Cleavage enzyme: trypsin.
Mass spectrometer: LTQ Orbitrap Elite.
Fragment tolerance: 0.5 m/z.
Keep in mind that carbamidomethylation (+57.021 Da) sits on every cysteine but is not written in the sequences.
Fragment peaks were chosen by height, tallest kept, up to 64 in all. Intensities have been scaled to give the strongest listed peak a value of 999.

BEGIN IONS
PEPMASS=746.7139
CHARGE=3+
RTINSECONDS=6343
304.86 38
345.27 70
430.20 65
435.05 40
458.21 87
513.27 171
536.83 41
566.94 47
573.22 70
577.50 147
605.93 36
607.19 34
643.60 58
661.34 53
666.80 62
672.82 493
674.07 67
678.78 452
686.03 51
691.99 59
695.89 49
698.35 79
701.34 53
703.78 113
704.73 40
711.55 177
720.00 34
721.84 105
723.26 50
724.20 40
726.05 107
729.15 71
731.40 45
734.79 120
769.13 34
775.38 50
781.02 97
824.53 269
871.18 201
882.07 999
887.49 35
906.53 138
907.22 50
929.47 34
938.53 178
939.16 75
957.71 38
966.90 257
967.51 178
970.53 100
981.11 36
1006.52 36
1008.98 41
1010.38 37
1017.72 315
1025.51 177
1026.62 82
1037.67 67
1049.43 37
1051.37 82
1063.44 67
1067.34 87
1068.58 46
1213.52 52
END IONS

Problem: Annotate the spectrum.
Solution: [(698.35, "y6"), (1025.51, "y9 +PET"), (513.27, "y9 2+"), (577.50, "y10 2+ +K"), (723.26, "y12 2+ +YE"), (781.02, "y13 2+ +D"), (824.53, "y14 2+ +S"), (882.07, "y15 2+ +D"), (938.53, "y16 2+ +I"), (966.90, "y17 2+ +G"), (1017.72, "y18 2+ +T"), (678.78, "y18 3+"), (1213.52, "b11"), (607.19, "b11 2+"), (672.82, "y18-H2O 3+"), (458.21, "b5-H2O"), (573.22, "b6-H2O"), (1067.34, "b10-H2O"), (711.55, "b13-H2O 2+"), (1026.62, "y9 isotope")]

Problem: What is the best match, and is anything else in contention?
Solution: GFTGIDSDYEKPETPELVLK
Reliability: confident, 99%
Lower-ranked matches: none found

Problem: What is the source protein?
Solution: Uncharacterized protein (A0A8C0P3R7), residues 174 to 193 (not unique: other genes encoding it, 2).

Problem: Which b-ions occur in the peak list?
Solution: b11.

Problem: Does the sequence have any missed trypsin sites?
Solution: No site was missed.